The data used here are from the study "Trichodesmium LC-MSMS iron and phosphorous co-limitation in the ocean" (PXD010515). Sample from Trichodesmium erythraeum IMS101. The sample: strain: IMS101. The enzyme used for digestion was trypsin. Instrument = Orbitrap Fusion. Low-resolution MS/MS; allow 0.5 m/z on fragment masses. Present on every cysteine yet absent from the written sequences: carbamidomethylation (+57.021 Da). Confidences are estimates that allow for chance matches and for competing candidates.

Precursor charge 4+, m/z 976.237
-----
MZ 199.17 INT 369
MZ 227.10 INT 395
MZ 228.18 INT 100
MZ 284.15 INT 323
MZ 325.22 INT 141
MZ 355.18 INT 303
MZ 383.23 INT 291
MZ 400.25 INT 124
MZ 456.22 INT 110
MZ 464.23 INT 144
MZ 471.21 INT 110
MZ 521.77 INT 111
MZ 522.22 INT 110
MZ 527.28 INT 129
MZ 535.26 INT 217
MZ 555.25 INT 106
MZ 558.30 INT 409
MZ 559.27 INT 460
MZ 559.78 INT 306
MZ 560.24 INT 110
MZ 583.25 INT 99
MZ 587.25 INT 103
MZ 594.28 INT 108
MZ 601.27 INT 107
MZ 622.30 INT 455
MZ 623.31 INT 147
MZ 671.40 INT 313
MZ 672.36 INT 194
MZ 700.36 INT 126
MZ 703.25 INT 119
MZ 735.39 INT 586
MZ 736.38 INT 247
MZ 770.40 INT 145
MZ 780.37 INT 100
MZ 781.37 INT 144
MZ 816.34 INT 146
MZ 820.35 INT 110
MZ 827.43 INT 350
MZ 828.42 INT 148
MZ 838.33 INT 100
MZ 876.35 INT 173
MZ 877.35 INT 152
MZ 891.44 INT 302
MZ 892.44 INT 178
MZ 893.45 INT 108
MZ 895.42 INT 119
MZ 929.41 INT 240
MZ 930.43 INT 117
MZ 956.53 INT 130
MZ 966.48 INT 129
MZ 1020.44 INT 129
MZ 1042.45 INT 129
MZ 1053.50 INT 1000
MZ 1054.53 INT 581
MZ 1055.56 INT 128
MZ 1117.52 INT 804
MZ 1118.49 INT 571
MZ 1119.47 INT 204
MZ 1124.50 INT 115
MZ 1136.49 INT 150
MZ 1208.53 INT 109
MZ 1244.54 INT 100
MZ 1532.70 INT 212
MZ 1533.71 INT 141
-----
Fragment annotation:
  464.23 y4
  535.26 y5 +A
  622.30 y6 +S
  735.39 y7 +I
  891.44 y9 +GV
  1020.44 y10 +E
  1117.52 y11 +P
  559.27 y11 2+
  227.10 b2 +LI
  601.27 b6
  700.36 b7 +V
  929.41 b10 +SAA
  521.77 b11 2+ +I
  1208.53 b24 2+
  816.34 y8-H2O
  583.25 b6-H2O
  199.17 a2
  623.31 y6 isotope
  736.38 y7 isotope
  892.44 y9 isotope
  930.43 b10 isotope
  1118.49 y11 isotope
Top candidate: LISDGDVSAAISCAFAGTNIHALMGIGAAPEGVISAAAM(+15.99)R
Estimated probability: 0.90
Molecular formula: C166H273N47O55S3 | Monoisotopic mass: 3900.9172 Da | Share of listed intensity explained: 43% | Bond coverage: 13 of 39 | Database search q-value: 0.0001 | Source protein: D-fructose 1,6-bisphosphatase class 2/sedoheptulose 1,7-bisphosphatase (Tery_0948, Q117I5) | Position in protein: 195-234 | Organism: Trichodesmium erythraeum | Order not shown by the fragments: S3-D6, S8-A10, S12-M24, G25-A29, G32-V33, A37-R40